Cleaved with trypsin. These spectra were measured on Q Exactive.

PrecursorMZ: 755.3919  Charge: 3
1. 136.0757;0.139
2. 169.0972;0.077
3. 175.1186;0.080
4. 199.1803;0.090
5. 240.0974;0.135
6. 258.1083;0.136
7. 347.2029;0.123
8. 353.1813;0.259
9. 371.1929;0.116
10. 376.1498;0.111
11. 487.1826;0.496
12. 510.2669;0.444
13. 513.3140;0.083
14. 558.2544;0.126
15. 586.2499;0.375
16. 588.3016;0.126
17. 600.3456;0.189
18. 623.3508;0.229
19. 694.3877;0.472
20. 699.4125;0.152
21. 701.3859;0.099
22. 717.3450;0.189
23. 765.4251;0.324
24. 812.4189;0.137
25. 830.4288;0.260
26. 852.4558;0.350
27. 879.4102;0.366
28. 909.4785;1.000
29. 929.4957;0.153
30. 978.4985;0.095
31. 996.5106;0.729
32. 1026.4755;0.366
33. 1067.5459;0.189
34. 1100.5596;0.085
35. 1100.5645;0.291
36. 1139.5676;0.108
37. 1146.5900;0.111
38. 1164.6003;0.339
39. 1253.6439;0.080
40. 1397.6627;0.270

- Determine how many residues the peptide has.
  Its length is 23 residues.

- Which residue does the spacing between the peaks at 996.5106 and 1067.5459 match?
  Measured gap 71.0353 versus residue mass 71.0371: a match to alanine (A).

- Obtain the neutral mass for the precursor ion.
  2263.154 Da = 3 × (m/z − 1.00728).

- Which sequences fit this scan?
  1. EPYDVLIVGGGPASGSAAIYTAR (confident)

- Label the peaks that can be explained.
  Y immonium at 136.0757; int PA at 169.0972; y1 at 175.1186; y3 at 347.2029; int PYD at 376.1498; b4-H2O at 487.1826; y4 at 510.2669; b5-H2O at 586.2499; int PYDVL at 588.3016; y5 at 623.3508; y6 at 694.3877; int PYDVLI at 701.3859; b6 at 717.3450; y7 at 765.4251; b7-H2O at 812.4189; b7 at 830.4288; y8 at 852.4558; y9 at 909.4785; b8 at 929.4957; y10-H2O at 978.4985; y10 at 996.5106; y11 at 1067.5459; b11 at 1100.5645; y12-H2O at 1146.5900; y12 at 1164.6003